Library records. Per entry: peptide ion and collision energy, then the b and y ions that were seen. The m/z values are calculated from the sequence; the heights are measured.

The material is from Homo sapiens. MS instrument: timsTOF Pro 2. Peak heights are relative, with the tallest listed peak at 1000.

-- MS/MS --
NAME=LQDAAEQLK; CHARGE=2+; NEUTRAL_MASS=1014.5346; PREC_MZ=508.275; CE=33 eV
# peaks
242.1499  556 (b2),
260.1969  978 (y2),
357.1768  496 (b3),
517.2980  346 (y4),
659.3723  646 (y6),
774.3992  1000 (y7),
902.4578  504 (y8)

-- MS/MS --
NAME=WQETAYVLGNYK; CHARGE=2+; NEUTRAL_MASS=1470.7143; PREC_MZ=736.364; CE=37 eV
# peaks
315.1452  533 (b2),
444.1878  678 (b3),
481.2405  678 (y4),
594.3246  278 (y5),
693.3930  344 (y6),
779.3359  622 (b6),
856.4564  222 (y7),
878.4043  711 (b7),
927.4935  1000 (y8),
1157.5837  433 (y10)

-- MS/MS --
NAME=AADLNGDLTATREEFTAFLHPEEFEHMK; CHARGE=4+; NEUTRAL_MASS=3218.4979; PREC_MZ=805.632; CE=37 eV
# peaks
258.1085  496 (b3),
415.2122  432 (y3),
523.7342  920 (y8^2),
542.2569  656 (b6),
592.2637  472 (y9^2),
691.3232  392 (y5),
946.4378  480 (y15^2),
962.4578  1000 (b18^2),
1010.9591  752 (y16^2),
1046.4612  432 (y8),
1087.5293  248 (b20^2),
1089.0096  560 (y17^2),
1183.5200  192 (y9)

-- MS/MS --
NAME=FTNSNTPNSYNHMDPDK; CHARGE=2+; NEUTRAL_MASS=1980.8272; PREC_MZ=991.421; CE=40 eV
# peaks
359.1925  931 (y3),
363.1663  792 (b3),
474.2195  1000 (y4),
605.2599  903 (y5),
665.2889  458 (b6),
742.3188  625 (y6),
856.3618  278 (y7),
1126.4800  764 (b10),
1220.5001  472 (y10),
1240.5229  417 (b11),
1317.5529  944 (y11),
1532.6434  792 (y13)

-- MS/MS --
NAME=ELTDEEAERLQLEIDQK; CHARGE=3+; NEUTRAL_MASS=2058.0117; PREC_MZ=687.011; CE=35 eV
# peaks
243.1339  437 (b2),
275.1714  421 (y2),
390.1983  447 (y3),
503.2824  805 (y4),
571.8300  437 (y9^2),
632.3250  342 (y5),
636.3513  563 (y10^2),
657.8123  242 (b11^2),
671.8699  748 (y11^2),
714.3542  374 (b12^2),
736.3912  1000 (y12^2),
745.4091  274 (y6),
800.9125  411 (y13^2),
858.4260  242 (y14^2),
873.4677  311 (y7),
908.9498  853 (y15^2),
965.4918  421 (y16^2),
986.5517  321 (y8),
1073.4746  95 (b9),
1314.6172  342 (b11),
1427.7013  74 (b12)

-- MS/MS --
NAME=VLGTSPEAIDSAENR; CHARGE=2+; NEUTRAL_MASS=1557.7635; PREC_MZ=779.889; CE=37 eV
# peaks
213.1598  413 (b2),
270.1812  365 (b3),
289.1619  270 (y2),
371.2289  287 (b4),
418.2045  563 (y3),
458.2609  461 (b5),
489.2416  228 (y4),
555.3137  311 (b6),
576.2736  605 (y5),
684.3563  228 (b7),
691.3005  677 (y6),
755.3934  240 (b8),
804.3846  234 (y7),
875.4218  1000 (y8),
983.5044  204 (b10),
1004.4644  240 (y9),
1101.5171  539 (y10),
1188.5491  497 (y11),
1289.5968  401 (y12),
1346.6183  210 (y13)

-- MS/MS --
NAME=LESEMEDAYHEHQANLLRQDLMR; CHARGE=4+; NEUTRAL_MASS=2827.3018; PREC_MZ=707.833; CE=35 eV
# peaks
243.1339  1000 (b2),
330.1660  387 (b3),
419.2435  459 (y3),
459.2086  376 (b4),
522.8028  299 (y8^2),
615.3428  392 (y10^2),
662.3290  294 (y5),
679.3721  536 (y11^2),
719.2916  351 (b6),
747.9016  392 (y12^2),
812.4229  314 (y13^2),
880.9523  500 (y14^2),
892.8627  407 (b15^2),
949.4047  665 (b16^2),
962.4839  263 (y15^2),
998.0025  52 (y16^2),
1055.5160  273 (y17^2),
1120.0372  175 (y18^2),
1185.5575  289 (y19^2)

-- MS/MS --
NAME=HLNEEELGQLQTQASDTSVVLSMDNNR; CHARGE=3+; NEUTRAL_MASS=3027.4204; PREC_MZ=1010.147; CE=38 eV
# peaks
289.1619  593 (y2),
403.2048  380 (y3),
494.2358  500 (b4),
518.2318  380 (y4),
649.2722  361 (y5),
675.8195  1000 (y12^2),
696.8413  454 (b12^2),
736.3043  407 (y6),
752.3210  241 (b6),
754.8541  407 (y14^2),
796.3892  204 (b14^2),
849.3883  621 (y7),
865.4050  176 (b7),
869.4072  380 (y16^2),
922.4265  713 (b8),
948.4567  343 (y8),
989.9786  593 (y18^2),
991.4585  722 (b18^2),
1040.9927  611 (b19^2),
1047.5251  426 (y9),
1050.4851  685 (b9),
1090.5270  815 (b20^2),
1139.0607  574 (y21^2),
1437.6638  185 (y13)

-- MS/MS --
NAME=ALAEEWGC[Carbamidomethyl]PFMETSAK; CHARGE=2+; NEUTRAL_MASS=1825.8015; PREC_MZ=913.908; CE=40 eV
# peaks
385.2082  111 (b4),
406.2296  531 (y4),
514.2507  556 (b5),
700.3301  642 (b6),
813.3811  1000 (y7),
910.4339  654 (y8),
1070.4645  235 (y9),
1127.4860  259 (y10),
1313.5653  543 (y11)

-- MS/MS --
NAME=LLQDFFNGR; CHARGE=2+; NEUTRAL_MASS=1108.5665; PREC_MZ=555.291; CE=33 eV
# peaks
227.1754  33 (b2),
232.1404  59 (y2),
346.1833  277 (y3),
355.2340  41 (b3),
470.2609  37 (b4),
493.2518  316 (y4),
617.3293  30 (b5),
640.3202  794 (y5),
755.3471  1000 (y6),
883.4057  943 (y7),
935.4622  22 (b8),
996.4897  158 (y8)